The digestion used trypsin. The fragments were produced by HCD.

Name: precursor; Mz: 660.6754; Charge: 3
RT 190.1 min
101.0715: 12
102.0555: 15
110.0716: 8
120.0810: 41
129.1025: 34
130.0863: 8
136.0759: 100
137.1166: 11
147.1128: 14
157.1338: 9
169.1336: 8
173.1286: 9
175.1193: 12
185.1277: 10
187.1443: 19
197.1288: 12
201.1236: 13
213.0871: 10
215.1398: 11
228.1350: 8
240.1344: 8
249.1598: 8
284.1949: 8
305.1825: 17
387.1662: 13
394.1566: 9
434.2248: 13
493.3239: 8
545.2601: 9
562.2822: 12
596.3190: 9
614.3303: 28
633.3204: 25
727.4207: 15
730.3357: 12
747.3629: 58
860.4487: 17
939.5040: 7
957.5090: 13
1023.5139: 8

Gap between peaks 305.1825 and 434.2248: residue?
A gap of 129.0423 fits glutamate (E), residue mass 129.0426.

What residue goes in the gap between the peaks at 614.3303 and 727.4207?
The separation is 113.0904, consistent with leucine or isoleucine (L/I) at residue mass 113.0841.

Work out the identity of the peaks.
y1 = 147.11 | y3 = 305.18 | y4 = 434.22 | y5 = 562.28 | y6 = 633.32 | y7 = 747.36 | y8 = 860.45 | y9 = 1023.51 | b3 = 387.17 | b5 = 614.33 | b6 = 727.42 | b8 = 957.51 | y1-H2O = 129.10 | y1-NH3 = 130.09 | y2-NH3 = 201.12 | y5-NH3 = 545.26 | y7-NH3 = 730.34 | b5-H2O = 596.32 | int(IT-CO) = 187.14 | int(IT-H2O) = 197.13 | int(IT) = 215.14 | int(LN) = 228.14 | immonium Q = 101.07 | immonium E = 102.06 | immonium F = 120.08 | immonium Y = 136.08

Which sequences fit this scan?
(pyro)-QFQKVITEYLNAQESAK, 99%

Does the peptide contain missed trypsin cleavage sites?
It contains 1, located after K4.

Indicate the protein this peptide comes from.
Staphylococcal nuclease domain-containing protein 1 (SND1, Q7KZF4), residues 870 to 886.

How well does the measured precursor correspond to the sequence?
The m/z calculates to 660.6739, so the error is +2.2 ppm.